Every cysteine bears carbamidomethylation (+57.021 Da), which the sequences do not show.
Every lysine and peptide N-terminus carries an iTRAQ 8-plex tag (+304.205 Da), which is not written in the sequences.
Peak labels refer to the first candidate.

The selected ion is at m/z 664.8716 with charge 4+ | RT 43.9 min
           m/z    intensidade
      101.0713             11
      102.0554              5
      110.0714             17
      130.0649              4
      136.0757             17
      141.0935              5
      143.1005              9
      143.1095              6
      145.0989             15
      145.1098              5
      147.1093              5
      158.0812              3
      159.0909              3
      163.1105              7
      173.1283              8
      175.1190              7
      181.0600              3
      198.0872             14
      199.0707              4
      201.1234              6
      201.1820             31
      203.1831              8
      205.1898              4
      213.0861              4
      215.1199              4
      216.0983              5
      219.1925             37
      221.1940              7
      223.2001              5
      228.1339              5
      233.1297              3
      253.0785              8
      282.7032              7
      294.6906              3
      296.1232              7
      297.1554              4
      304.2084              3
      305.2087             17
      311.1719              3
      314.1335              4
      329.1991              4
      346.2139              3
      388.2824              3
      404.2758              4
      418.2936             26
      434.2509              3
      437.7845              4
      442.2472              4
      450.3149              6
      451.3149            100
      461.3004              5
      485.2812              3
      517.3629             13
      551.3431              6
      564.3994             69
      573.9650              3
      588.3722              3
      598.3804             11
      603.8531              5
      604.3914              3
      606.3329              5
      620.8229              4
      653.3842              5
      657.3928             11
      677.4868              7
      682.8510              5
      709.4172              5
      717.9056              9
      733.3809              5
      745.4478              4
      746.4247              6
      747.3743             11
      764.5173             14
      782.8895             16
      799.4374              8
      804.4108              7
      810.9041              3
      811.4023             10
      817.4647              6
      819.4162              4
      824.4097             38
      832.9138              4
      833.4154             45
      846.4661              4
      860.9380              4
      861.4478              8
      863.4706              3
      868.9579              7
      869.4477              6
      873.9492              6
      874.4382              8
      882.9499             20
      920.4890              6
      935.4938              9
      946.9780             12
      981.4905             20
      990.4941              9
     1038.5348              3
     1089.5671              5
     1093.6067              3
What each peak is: 451.31 is y1, 564.40 is y2, 282.70 is y2++, 677.49 is y3, 764.52 is y4, 418.29 is b1, 517.36 is b2, 604.39 is b3, 935.49 is b6, 682.85 is b10++, 747.37 is b11++, 782.89 is b12++, 833.42 is b13++, 882.95 is b14++, 946.98 is b15++, 990.49 is b16++, 437.78 is y5-H2O++, 824.41 is b13-H2O++, 873.95 is b14-H2O++, 874.44 is b14-NH3++, 981.49 is b16-H2O++, 1038.53 is b17-NH3++, 173.13 is int TV-CO, 198.09 is int QS-H2O, 201.12 is int TV, 216.10 is int QS, 228.13 is int VQ, 101.07 is imm. Q, 102.06 is imm. E
Best match: LVSSEDTGRDEATVQSLLK - 99%
Chemical formula: C99[13C]14H194N30[15N]2O40
Monoisotopic mass: 2655.4540 Da
Error: +1.2 ppm
Intensity explained: 52%
Bond coverage: 13 of 18
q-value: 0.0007
Species: Penaeus vannamei
Neutral mass: 2655.457 Da

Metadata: Organism of origin: Penaeus vannamei. Sample conditions: material: hepatopancreas; treatment: white spot syndrome virus infection; time: 12 h post infection. Digested with trypsin. MS used: Q Exactive HF.